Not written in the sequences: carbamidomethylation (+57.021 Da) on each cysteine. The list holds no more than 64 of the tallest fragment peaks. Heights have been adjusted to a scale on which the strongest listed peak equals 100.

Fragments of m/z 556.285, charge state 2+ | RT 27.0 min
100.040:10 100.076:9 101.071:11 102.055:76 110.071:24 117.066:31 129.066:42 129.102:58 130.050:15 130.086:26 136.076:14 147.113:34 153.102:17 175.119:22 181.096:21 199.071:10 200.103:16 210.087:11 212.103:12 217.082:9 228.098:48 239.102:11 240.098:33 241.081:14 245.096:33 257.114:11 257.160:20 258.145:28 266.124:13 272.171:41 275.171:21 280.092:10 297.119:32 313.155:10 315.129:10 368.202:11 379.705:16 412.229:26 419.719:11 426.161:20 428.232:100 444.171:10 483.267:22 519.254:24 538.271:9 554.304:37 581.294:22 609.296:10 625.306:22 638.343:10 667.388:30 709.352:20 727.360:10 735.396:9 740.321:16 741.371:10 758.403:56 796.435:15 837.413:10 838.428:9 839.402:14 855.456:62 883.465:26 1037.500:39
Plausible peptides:
- (+27.99)-VEPPKEEQK | fairly confident
Chemical formula: C48H78N12O18
Intensity explained: 41%
Cleavages seen: 4 of 8
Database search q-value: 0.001
From protein: Heat shock 70 kDa protein 4 (HSPA4, P34932)
Protein positions: 790-798
Neutral mass: 1110.555 Da
Residues the ladder does not order: V1-E2, P4-E7
Peak annotations: 147.113 = y1+, 275.171 = y2+, 758.403 = y6+, 379.705 = y6++, 855.456 = y7+, 428.232 = y7++, 257.114 = b2+, 129.102 = y1-H2O+, 130.086 = y1-NH3+, 257.160 = y2-H2O+, 258.145 = y2-NH3+, 741.371 = y6-NH3+, 838.428 = y7-NH3+, 419.719 = y7-NH3++, 239.102 = b2-H2O+, 100.076 = a1+, 581.294 = internal PPKEE, 709.352 = internal PPKEEQ, 101.071 = Q immonium, 102.055 = E immonium

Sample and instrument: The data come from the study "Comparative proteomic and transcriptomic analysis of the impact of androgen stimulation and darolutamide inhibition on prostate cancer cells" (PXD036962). Taxon: Homo sapiens. Experimental condition: strain: VCaP; material: prostate cancer cell line. Cleavage enzyme: trypsin. Setup: Q Exactive Plus, HCD.